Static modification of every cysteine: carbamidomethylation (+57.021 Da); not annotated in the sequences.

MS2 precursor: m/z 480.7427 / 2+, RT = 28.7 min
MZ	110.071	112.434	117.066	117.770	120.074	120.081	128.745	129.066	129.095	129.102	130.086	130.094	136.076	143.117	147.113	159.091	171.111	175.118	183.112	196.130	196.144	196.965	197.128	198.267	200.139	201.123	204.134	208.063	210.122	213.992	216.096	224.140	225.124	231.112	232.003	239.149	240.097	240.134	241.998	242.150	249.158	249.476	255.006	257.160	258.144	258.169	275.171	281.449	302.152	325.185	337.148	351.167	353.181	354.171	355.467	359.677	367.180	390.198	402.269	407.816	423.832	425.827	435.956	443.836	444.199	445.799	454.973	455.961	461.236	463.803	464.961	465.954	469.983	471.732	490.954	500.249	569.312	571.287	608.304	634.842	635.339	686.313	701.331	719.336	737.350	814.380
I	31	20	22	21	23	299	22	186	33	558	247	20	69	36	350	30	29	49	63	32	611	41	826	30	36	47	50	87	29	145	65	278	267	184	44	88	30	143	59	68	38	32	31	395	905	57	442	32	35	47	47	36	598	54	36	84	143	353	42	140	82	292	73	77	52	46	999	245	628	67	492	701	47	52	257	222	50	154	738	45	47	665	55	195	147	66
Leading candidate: [-17.0265]-QIQFADQK [firm]
PTMs: cyclisation to pyroglutamate on the N-terminus | Molecular formula: C43H65N11O14 | Monoisotopic mass: 959.4712 Da | Precursor mass error: -0.4 ppm | Explained intensity: 53% | Bonds covered: 6 of 7 | From protein: Adenosylhomocysteinase 3 (AHCYL2, Q96HN2) | Location: 122-129 | Species: Homo sapiens | Residues whose order the peaks leave open: Q1-I2
Fragment assignments:
- y(1), 147.113
- y(2), 275.171
- y(3), 390.198
- y(4), 461.236
- y(5), 608.304
- b(2), 225.124
- b(3), 353.181
- b(4), 500.249
- b(5), 571.287
- b(6), 686.313
- b(7), 814.380
- y(1)-H2O, 129.102
- y(1)-NH3, 130.086
- y(2)-H2O, 257.160
- y(2)-NH3, 258.144
- y(6)-NH3, 719.336
- y(6)-H2O 2+, 359.677
- a(2), 197.128
- a(3), 325.185
- int(IQ), 242.150
- F immonium, 120.081

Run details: The sample was taken from Homo sapiens. The protease here was trypsin. MS2 fragmentation method: HCD.